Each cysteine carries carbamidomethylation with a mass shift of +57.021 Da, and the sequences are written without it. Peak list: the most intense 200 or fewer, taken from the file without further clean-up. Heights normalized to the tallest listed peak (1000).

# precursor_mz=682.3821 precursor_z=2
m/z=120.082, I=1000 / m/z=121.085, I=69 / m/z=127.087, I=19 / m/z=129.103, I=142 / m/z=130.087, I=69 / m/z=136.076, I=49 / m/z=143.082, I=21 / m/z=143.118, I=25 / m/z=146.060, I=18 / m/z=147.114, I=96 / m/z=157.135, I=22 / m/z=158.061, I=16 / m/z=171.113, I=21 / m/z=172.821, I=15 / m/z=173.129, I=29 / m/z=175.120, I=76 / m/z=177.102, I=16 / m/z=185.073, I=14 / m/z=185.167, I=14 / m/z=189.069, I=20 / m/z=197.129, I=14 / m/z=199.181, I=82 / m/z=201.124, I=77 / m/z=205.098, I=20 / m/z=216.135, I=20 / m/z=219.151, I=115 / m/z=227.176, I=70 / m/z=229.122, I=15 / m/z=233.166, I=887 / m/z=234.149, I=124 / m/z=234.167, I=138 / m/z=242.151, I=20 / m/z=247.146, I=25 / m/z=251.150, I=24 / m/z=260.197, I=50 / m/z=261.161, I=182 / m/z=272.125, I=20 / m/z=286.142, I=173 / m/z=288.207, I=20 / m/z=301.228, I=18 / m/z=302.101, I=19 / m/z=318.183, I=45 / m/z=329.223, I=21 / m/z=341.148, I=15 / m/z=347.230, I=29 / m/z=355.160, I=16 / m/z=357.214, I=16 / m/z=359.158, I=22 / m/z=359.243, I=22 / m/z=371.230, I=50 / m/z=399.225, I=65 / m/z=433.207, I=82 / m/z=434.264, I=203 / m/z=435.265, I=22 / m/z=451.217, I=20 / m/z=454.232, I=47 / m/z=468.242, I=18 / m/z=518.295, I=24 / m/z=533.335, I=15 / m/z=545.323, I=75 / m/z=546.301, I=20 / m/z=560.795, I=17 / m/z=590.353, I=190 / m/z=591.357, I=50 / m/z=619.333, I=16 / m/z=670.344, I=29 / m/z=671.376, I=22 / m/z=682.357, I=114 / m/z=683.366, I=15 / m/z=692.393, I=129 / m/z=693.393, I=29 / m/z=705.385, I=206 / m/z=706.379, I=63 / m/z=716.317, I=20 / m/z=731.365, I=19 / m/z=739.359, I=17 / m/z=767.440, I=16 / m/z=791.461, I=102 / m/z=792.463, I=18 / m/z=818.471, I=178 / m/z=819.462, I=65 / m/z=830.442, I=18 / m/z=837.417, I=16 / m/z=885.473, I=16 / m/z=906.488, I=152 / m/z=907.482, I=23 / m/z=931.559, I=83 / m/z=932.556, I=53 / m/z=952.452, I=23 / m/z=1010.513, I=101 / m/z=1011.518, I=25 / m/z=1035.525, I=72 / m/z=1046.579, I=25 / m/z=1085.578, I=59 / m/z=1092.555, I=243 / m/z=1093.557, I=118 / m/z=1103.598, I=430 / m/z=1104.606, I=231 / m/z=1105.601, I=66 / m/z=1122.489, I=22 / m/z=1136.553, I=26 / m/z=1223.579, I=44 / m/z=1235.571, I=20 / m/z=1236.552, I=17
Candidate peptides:
1. FIGDLIDGVSISK: 0.99
PTMs: none
Chemical formula: C62H102N14O20
Share of listed intensity explained: 68%
Bonds covered: 11 of 12
Neutral mass: 1362.750 Da
Identified fragments: imm. F (120.082) | a2 (233.166) | y11 (1103.598) | y11 13C (1104.606) | y7 (705.385) | y4 (434.264) | y6 (590.353) | b2 (261.161) | y8 (818.471) | int. IGD (286.142) | y1-H2O (129.103) | a2 13C (234.167) | y2 (234.149) | y1 (147.114) | y9 (931.559) | int. LI-CO (199.181) | b4 (433.207) | int. SI (201.124) | int. LI (227.176) | y1-NH3 (130.087) | imm. F 13C (121.085) | y11 13C2 (1105.601) | int. IGDL (399.225) | y11-H2O (1085.578) | y9 13C (932.556) | y6 13C (591.357) | b3 (318.183) | int. SI-CO (173.129) | y3 (347.230) | y10 (1046.579) | int. IG-CO (143.118) | y4 13C (435.265) | int. DGVS (359.158) | int. IG (171.113) | y3-H2O (329.223) | int. DGV (272.125) | b5 (546.301) | y2-H2O (216.135) | int. GVSI (357.214) | y5 (533.335) | int. DL (229.122)

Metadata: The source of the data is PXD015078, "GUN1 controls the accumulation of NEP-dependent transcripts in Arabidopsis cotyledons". Material from Arabidopsis thaliana was analysed. The sample: strain: Col-0; genotype: wild type; material: seedlings (cotyledons); treatment: lincomycin; time: 6 days after sowing; extract: soluble protein fraction. The peptides come from proteins digested with trypsin. Acquisition instrument: Q Exactive.